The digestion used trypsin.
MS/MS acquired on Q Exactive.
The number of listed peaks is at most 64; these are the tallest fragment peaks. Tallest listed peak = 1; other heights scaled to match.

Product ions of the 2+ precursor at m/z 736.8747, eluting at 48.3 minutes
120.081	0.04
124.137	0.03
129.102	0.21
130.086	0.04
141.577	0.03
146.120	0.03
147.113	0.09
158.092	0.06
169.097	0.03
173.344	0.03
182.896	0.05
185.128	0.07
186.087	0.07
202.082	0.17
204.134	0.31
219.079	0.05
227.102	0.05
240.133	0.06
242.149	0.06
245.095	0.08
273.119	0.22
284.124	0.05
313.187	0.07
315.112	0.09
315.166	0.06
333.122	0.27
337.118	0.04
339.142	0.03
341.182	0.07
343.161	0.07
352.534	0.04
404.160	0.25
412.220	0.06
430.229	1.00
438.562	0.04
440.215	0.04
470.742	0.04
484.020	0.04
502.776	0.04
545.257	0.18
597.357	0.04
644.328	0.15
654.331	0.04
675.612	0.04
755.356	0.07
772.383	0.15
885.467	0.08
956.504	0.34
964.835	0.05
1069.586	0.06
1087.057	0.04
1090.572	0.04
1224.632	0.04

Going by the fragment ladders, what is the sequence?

Precursor neutral mass is 1471.735 Da (m/z 736.8747, charge state 2+).

From a start of water plus a proton (19.018), the y ions read from the C-terminal end:
y1 147.113: +128.095 = K
y2 204.134: +57.021 = G
y4 430.229: +226.095 = a mass that would fit E + P
y5 545.257: +115.028 = D
y6 644.328: +99.071 = V
y7 772.383: +128.055 = Q
y8 885.467: +113.084 = L/I
y9 956.504: +71.037 = A
y10 1069.586: +113.082 = L/I
The gap from the last y ion to the whole peptide (MH+) is 403.16, which corresponds to a gap of unknown composition

Starting from a proton (1.007), the b series reads from the N-terminus:
b2 219.079: +218.072 = a mass that would fit A + M(+15.99), or M + S
b3 333.122: +114.043 = N
b4 404.160: +71.038 = A

That gives [218.072]NALALQVD[226.095]GK; these steps do not settle the rest. I and L are not distinguished.

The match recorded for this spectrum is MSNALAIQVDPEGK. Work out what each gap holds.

MS accounts for the 218.072 gap (calc. 218.073).
PE accounts for the 226.095 gap (calc. 226.095).
Total: 1471.734 Da calculated, 1471.735 Da from the precursor.

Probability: 0.99
What each peak is:
* 147.11 = y_1
* 204.13 = y_2
* 430.23 = y_4
* 545.26 = y_5
* 644.33 = y_6
* 772.38 = y_7
* 885.47 = y_8
* 956.50 = y_9
* 1069.59 = y_10
* 219.08 = b_2
* 333.12 = b_3
* 404.16 = b_4
* 129.10 = y_1-H2O
* 130.09 = y_1-NH3
* 315.17 = y_3-H2O
* 412.22 = y_4-H2O
* 755.36 = y_7-NH3
* 315.11 = b_3-H2O
* 158.09 = int. NA-CO
* 185.13 = int. AL
* 186.09 = int. NA
* 202.08 = int. SN
* 227.10 = int. PE
* 242.15 = int. IQ
* 273.12 = int. SNA
* 284.12 = int. PEG
* 313.19 = int. AIQ
* 343.16 = int. QVD
* 440.22 = int. QVDP